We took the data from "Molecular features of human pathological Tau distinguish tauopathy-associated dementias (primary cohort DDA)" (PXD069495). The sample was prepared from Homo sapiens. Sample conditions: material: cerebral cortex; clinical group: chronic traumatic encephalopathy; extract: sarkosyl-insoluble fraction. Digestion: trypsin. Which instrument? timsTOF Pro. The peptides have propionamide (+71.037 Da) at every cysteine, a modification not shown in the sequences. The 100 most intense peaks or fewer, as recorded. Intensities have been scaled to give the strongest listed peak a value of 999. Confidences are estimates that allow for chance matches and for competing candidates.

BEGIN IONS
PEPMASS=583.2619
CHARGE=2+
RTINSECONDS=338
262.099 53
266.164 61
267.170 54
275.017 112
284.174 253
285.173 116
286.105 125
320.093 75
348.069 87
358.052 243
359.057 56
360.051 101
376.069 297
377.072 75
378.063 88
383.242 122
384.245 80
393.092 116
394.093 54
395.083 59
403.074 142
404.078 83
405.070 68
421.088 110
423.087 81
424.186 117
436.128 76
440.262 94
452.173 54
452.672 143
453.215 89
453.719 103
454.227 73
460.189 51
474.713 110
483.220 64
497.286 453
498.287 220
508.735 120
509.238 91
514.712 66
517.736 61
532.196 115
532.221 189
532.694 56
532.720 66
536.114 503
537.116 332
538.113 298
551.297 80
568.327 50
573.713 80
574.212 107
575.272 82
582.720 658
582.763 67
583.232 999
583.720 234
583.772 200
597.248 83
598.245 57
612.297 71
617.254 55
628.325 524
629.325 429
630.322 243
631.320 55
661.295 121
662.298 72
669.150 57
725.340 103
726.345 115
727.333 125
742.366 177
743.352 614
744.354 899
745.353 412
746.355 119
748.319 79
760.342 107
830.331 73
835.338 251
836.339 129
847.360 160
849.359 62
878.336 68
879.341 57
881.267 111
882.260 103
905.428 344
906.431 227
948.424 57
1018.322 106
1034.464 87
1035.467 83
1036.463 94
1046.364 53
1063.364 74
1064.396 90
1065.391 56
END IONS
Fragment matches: 440.262 y4, 453.215 y7++, 453.719 y7++ 13C, 508.735 y8-H2O++, 509.238 y8-H2O++ 13C, 517.736 y8++, 551.297 y5-NH3, 568.327 y5, 725.340 y6-NH3, 742.366 y6, 905.428 y7, 906.431 y7 13C, 1034.464 y8, 1035.467 y8 13C, 1036.463 y8 13C2
Putative IDs:
1. MEYCQHGVK (0.80)
Precursor neutral mass: 1164.509 Da